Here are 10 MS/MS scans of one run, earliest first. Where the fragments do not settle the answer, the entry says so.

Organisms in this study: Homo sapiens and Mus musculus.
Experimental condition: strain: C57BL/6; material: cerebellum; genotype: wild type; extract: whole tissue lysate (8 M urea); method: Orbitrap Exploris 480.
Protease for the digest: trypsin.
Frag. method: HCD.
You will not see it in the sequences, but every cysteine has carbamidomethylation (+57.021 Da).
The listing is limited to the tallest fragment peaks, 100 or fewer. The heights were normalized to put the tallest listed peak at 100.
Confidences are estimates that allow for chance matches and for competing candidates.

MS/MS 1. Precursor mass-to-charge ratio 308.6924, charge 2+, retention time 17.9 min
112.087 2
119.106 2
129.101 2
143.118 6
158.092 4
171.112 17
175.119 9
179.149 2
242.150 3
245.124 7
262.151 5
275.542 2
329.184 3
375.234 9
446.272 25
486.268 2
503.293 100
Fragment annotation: 129.101 y1-H2O; 143.118 a2; 171.112 b2; 446.272 y5; 486.268 y6-NH3; 503.293 y6
Proposed sequence: IGKGGGK [outside chance]
Precursor neutral mass: 615.370 Da

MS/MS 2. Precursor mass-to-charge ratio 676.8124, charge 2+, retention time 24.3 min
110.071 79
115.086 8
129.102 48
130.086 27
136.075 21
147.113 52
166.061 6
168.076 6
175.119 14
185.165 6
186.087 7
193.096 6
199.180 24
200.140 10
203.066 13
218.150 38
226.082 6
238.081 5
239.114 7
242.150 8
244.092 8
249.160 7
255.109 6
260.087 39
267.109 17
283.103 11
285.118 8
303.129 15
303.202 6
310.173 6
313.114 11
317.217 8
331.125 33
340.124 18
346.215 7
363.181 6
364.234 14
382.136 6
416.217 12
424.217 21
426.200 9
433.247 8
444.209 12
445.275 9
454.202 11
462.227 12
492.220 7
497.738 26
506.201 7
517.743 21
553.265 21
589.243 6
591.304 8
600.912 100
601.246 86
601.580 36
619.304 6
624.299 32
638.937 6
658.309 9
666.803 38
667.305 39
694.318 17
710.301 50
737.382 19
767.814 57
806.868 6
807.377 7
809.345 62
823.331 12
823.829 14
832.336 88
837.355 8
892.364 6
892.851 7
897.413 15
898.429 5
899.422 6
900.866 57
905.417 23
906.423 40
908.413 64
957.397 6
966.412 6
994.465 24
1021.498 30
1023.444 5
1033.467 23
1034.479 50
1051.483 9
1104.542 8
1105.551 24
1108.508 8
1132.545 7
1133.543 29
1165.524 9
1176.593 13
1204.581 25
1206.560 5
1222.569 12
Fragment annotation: 129.102 y1-H2O; 130.086 y1-NH3; 136.075 Y immonium; 147.113 y1; 168.076 b2-H2O; 186.087 b2; 226.082 b3-NH3; 244.092 internal EGG; 283.103 b4-NH3; 310.173 y2; 340.124 b5-NH3; 424.217 y4; 454.202 b6; 497.738 y9++; 553.265 y5; 624.299 y6; 666.803 prec-H2O++; 667.305 prec-NH3++; 710.301 b8-NH3; 737.382 y7; 897.413 y8; 966.412 b11-H2O; 994.465 y9; 1023.444 b12-H2O; 1033.467 y10-H2O; 1034.479 y10-H2O iso1; 1051.483 y10; 1108.508 y11; 1165.524 y12; 1222.569 y13
Proposed sequence: QGGGGPCLAEGGYK selected as M+2 [secure]
Explained intensity: 31%
Precursor neutral mass: 1351.610 Da (M+2 peak)

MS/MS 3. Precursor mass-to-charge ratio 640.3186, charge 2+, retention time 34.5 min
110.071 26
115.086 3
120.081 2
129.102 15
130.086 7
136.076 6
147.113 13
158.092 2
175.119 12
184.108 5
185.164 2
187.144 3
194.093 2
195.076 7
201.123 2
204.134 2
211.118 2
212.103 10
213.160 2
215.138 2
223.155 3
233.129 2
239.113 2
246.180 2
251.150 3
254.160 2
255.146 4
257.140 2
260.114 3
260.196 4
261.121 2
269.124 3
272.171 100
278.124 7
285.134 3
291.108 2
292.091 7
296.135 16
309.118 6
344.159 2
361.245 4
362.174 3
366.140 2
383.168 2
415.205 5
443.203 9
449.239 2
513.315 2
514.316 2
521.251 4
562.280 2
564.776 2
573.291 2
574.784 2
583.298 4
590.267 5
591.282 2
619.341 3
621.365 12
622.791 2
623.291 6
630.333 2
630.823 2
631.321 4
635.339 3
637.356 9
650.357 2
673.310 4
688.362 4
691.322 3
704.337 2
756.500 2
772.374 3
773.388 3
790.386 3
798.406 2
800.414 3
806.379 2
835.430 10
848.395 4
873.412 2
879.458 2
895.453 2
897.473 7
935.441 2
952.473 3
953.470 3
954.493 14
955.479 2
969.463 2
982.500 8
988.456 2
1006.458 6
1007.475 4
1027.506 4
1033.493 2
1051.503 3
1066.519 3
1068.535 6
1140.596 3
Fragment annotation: 129.102 y1-H2O; 130.086 y1-NH3; 136.076 Y immonium; 147.113 y1; 184.108 a2; 194.093 b2-H2O; 195.076 b2-NH3; 212.103 b2; 260.196 y2; 269.124 internal PNG; 309.118 b3-NH3; 361.245 y3; 366.140 b4-NH3; 383.168 b4; 449.239 y7++; 574.784 y10-NH3++; 583.298 y10++; 619.341 y5-H2O; 637.356 y5; 800.414 y6; 879.458 y7-H2O; 897.473 y7; 954.493 y8; 1051.503 y9-NH3; 1068.535 y9
Proposed sequence: NPNGPYP[Oxidation]YTLK [favoured]
Precursor neutral mass: 1278.623 Da

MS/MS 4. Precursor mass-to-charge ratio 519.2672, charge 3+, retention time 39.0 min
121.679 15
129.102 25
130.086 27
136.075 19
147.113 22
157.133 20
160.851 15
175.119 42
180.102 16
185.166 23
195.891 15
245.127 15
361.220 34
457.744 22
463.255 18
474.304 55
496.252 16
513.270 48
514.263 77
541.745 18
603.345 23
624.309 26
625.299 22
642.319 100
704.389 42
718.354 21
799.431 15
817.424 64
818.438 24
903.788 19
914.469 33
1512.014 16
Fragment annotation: 175.119 y1; 245.127 y2-NH3; 361.220 y3; 457.744 y8++; 474.304 y4; 496.252 b4-H2O; 513.270 prec-H2O+++; 514.263 b4; 541.745 b9++; 603.345 y5; 624.309 b5-H2O; 625.299 b5-NH3; 642.319 b5; 817.424 y7; 914.469 y8
Proposed sequence: ERLDQPMT[Dehydrated]EIVSR [uncertain]
Precursor neutral mass: 1554.780 Da

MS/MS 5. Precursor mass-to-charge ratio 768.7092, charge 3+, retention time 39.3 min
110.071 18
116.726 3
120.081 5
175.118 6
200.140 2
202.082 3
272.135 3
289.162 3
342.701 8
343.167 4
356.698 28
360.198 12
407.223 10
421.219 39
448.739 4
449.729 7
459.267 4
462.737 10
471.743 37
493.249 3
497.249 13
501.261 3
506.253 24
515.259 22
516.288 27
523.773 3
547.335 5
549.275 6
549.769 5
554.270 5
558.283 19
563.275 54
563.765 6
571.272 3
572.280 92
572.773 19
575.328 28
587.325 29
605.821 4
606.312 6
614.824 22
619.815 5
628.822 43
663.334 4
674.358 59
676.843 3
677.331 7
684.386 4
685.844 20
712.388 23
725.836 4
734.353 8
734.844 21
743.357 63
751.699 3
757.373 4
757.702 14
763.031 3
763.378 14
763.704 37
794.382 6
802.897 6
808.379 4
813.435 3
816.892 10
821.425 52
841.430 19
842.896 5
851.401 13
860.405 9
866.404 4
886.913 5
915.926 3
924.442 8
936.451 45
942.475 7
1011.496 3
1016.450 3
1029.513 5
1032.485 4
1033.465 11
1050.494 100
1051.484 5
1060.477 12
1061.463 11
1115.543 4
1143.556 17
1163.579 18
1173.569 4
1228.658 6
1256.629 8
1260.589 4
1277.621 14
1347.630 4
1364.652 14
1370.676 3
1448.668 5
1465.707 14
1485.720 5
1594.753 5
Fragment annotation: -
Proposed sequence: unidentified
Precursor neutral mass: 2303.106 Da

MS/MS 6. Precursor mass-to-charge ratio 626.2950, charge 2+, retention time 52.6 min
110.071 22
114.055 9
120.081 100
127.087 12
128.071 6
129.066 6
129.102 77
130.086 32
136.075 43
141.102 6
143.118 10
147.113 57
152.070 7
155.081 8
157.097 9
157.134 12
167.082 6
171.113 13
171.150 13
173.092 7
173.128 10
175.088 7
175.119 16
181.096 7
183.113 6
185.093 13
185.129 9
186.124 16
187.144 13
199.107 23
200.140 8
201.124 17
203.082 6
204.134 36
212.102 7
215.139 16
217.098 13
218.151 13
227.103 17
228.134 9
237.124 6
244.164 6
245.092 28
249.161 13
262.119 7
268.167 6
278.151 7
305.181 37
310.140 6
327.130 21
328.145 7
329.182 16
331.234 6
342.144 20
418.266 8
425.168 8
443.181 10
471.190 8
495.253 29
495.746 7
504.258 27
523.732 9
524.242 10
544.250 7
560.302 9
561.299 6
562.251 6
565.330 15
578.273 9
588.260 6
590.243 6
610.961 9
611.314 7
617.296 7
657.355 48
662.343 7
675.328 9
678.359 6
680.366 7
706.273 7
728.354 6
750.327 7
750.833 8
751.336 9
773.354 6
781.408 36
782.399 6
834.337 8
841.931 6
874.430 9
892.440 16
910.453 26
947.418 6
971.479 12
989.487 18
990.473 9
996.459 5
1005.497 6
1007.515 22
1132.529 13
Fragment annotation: 120.081 F immonium; 129.102 y1-H2O; 130.086 y1-NH3; 147.113 y1; 186.124 y2-H2O; 187.144 internal LT-CO; 199.107 internal PE-CO; 204.134 y2; 215.139 internal LT; 217.098 a2; 227.103 internal PE; 245.092 b2; 305.181 y3; 342.144 b3; 418.266 y4; 425.168 internal N[Ammonia-loss]PET; 443.181 internal PETD; 471.190 b4; 495.253 y9-H2O++; 495.746 y9-NH3++; 504.258 y9++; 544.250 y10-NH3++; 565.330 y5; 590.243 internal PETDF; 617.296 prec-H2O++; 662.343 y6-H2O; 680.366 y6; 781.408 y7; 834.337 b7; 892.440 y8-H2O; 910.453 y8; 947.418 b8; 989.487 y9-H2O; 990.473 y9-NH3; 1007.515 y9
Proposed sequence: FN[Ammonia-loss]PETDFLTGK [favoured]
Precursor neutral mass: 1250.575 Da

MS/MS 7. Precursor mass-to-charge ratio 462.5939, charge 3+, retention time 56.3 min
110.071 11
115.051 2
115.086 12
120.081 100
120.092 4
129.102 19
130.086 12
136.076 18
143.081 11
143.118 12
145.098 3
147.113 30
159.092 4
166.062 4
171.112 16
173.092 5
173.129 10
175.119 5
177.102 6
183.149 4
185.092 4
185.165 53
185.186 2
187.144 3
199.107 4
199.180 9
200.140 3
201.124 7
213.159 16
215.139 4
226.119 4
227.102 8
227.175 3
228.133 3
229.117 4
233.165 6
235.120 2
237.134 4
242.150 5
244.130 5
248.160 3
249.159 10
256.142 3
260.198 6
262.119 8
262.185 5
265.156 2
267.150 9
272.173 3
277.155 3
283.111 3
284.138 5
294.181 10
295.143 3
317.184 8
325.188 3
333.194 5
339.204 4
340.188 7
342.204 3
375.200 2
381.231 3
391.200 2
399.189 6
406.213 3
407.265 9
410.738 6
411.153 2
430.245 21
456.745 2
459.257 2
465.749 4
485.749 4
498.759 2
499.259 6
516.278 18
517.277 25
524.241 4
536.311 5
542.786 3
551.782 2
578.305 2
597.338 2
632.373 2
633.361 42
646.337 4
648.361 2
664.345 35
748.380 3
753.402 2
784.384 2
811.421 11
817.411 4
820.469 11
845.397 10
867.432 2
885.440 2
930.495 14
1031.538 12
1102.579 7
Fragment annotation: 115.086 internal AA-CO; 120.081 F immonium; 129.102 y1-H2O; 130.086 y1-NH3; 143.081 internal AA; 143.118 internal VA-CO; 145.098 internal AT-CO; 147.113 y1; 171.112 internal VA; 173.092 internal AT; 185.165 a2; 187.144 internal TL-CO; 199.107 internal PE-CO; 213.159 b2; 215.139 internal TL; 226.119 internal AAT-H2O; 227.102 internal PE; 242.150 internal VAA; 244.130 internal AAT; 277.155 y2-NH3; 294.181 y2; 317.184 y5++; 340.188 internal PEL; 399.189 internal TLS[Dehydrated]D; 407.265 y3; 411.153 internal S[Dehydrated]DPE; 456.745 y8-H2O++; 465.749 y8++; 516.278 y9++; 536.311 y4; 542.786 y10-H2O++; 578.305 y11-H2O++; 633.361 y5; 748.380 y6; 753.402 b8; 817.411 y7; 930.495 y8; 1031.538 y9; 1102.579 y10
Proposed sequence: IVAATLS[Dehydrated]DPELFK [favoured] or IVAATLSD[Dehydrated]PELFK [outside chance]
Precursor neutral mass: 1384.760 Da

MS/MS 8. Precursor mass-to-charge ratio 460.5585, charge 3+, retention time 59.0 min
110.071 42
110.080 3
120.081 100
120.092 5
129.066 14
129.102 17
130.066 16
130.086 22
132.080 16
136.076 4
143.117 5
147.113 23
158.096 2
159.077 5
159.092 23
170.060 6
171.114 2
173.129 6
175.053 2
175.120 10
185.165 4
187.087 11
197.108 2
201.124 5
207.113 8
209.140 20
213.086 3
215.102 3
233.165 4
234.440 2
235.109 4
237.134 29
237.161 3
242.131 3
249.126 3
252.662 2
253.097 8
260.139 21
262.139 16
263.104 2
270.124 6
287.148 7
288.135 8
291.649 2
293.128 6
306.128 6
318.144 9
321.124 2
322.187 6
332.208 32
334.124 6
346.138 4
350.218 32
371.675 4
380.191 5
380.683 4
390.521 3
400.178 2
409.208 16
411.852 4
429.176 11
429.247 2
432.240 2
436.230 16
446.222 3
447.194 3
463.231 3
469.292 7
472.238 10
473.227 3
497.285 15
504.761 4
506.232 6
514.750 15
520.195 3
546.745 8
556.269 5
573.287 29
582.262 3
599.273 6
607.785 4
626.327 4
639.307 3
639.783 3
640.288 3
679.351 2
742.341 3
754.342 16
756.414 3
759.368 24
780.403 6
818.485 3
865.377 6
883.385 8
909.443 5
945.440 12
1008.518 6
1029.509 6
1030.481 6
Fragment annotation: 110.071 H immonium; 120.081 F immonium; 129.102 y1-H2O; 130.086 y1-NH3; 147.113 y1; 209.140 a2; 235.109 internal FD-CO; 237.134 b2; 262.139 y2; 263.104 internal FD; 332.208 b3-H2O; 346.138 internal DT[Dehydrated]F; 350.218 b3; 409.208 y3; 469.292 a4; 497.285 b4; 626.327 b5; 639.307 y5; 754.342 y6; 865.377 y7-H2O; 883.385 y7
Proposed sequence: HVLFEDT[Dehydrated]FFDK [favoured] or HVLFED[Dehydrated]TFFDK [outside chance]
Precursor neutral mass: 1378.654 Da

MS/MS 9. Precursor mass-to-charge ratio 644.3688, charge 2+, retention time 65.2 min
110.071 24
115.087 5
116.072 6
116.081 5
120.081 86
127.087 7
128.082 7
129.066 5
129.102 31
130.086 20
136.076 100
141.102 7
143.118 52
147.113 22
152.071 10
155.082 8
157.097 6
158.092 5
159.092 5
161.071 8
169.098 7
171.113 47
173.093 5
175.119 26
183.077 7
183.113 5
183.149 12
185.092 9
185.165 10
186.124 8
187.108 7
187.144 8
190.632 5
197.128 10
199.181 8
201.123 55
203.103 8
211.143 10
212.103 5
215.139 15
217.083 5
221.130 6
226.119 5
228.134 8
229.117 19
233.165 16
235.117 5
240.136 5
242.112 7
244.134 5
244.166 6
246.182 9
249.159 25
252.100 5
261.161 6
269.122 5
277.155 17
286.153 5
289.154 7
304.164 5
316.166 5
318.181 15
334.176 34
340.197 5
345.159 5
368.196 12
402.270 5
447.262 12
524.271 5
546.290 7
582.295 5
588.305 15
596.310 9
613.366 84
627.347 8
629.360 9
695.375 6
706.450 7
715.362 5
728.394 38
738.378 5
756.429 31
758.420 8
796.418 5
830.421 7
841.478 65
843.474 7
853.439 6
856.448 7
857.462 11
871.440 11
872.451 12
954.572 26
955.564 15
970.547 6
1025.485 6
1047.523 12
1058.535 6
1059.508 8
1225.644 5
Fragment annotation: -
Proposed sequence: no reliable match
Precursor neutral mass: 1286.723 Da

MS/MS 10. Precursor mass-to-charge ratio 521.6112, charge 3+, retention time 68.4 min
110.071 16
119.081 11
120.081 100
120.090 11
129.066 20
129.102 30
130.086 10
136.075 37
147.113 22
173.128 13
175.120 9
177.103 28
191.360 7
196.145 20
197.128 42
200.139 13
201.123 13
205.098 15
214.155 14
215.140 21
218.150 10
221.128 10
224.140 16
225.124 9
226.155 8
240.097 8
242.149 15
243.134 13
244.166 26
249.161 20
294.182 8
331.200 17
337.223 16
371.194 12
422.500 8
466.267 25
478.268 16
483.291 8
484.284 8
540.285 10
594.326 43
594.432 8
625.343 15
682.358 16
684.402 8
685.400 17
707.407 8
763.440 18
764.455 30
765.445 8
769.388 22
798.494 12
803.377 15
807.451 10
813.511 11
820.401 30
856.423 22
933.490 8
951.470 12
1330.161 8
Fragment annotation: 120.081 F immonium; 129.102 y1-H2O; 130.086 y1-NH3; 147.113 y1; 177.103 internal GF-CO; 205.098 internal GF; 214.155 a2; 215.140 internal IE-CO; 224.140 b2-H2O; 225.124 b2-NH3; 226.155 y2-H2O; 242.149 b2; 243.134 internal IE; 244.166 y2; 331.200 y3; 337.223 b3-H2O; 371.194 internal IEQ; 466.267 b4-H2O; 478.268 y4; 484.284 b4; 540.285 y10++; 594.326 b5-H2O; 625.343 y5; 682.358 y6; 707.407 b6-H2O; 769.388 y7; 820.401 y8-H2O; 933.490 y9-H2O
Proposed sequence: QIIEQLS[Dehydrated]SGFFSPK [uncertain] or QIIE[Dehydrated]QLSSGFFSPK [outside chance]
Precursor neutral mass: 1561.812 Da